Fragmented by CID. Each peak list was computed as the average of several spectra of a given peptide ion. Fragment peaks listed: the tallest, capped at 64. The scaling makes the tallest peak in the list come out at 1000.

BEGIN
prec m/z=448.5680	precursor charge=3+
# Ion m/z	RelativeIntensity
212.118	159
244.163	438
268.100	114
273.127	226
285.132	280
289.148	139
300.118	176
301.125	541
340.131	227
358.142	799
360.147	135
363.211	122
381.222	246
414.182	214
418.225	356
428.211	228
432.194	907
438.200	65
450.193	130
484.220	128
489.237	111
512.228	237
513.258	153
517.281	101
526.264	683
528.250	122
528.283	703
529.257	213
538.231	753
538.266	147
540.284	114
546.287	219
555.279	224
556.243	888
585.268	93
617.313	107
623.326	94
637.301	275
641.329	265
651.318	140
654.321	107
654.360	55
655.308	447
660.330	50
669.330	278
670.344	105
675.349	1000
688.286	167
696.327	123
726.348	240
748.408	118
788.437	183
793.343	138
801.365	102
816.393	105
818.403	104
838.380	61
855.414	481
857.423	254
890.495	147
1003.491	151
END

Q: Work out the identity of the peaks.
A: 244.163: y2, 381.222: y3, 528.283: y4, 675.349: y5, 788.437: y6, 301.125: b2, 358.142: b3, 556.243: b5, 669.330: b6, 816.393: b7, 363.211: y3-H2O, 340.131: b3-H2O, 538.231: b5-H2O, 651.318: b6-H2O, 273.127: a2, 528.250: a5, 641.329: a6, 285.132: internal-FH, 432.194: internal-FFH, 670.344: b6 isotope

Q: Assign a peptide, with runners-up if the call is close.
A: HYGPTLFFHPK [very high]

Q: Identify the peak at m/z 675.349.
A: m/z 675.349 is y5: the last 5 residues (FFHPK), charge 1+.

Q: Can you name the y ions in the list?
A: y2, y3, y4, y5 and y6.

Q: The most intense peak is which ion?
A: The peak at m/z 675.349 belongs to y5, i.e. the last 5 residues (FFHPK), charge 1+.

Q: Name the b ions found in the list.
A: b2, b3, b5, b6 and b7.